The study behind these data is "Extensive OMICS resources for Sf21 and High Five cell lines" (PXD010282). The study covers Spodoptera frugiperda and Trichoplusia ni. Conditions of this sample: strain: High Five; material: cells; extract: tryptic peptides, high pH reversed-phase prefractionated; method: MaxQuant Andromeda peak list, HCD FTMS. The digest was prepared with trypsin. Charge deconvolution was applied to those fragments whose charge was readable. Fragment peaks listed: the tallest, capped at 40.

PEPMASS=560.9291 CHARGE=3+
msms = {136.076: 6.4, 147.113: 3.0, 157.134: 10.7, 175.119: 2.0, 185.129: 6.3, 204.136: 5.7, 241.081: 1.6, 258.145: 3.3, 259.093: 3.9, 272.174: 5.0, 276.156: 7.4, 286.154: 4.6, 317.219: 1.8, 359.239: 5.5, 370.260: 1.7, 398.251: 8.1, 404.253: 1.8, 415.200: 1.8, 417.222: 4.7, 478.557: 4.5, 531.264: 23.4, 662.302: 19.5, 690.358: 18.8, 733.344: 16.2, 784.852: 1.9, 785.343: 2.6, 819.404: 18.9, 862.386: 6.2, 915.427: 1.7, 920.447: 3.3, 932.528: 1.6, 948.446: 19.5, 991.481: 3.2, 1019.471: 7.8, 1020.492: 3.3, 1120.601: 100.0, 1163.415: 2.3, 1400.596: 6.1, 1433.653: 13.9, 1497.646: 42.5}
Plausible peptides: {"RQLYEEEAMNNQR": 0.99}
Modified residues: none
Molecular formula: C68H109N23O25S
Monoisotopic mass: 1679.7686 Da
Precursor mass error: -1.8 ppm
Matched intensity: 41%
Protein match: Tight junction protein ZO-1-like isoform X1 (LOC113499368, A0A7E5W4N3)
Protein positions: 439-451
Organism: Trichoplusia ni
Fragment assignments: 531.26 -> y4 | 662.30 -> y5 | 948.45 -> b7 | 819.40 -> b6 | 690.36 -> b5 | 733.34 -> y6 | 398.25 -> b3 | 1019.47 -> b8 | 136.08 -> Imm-Y | 862.39 -> y7 | 417.22 -> y3 | 286.15 -> y2-NH3 | 920.45 -> a7 | 991.48 -> a8 | 175.12 -> y1 | 370.26 -> a3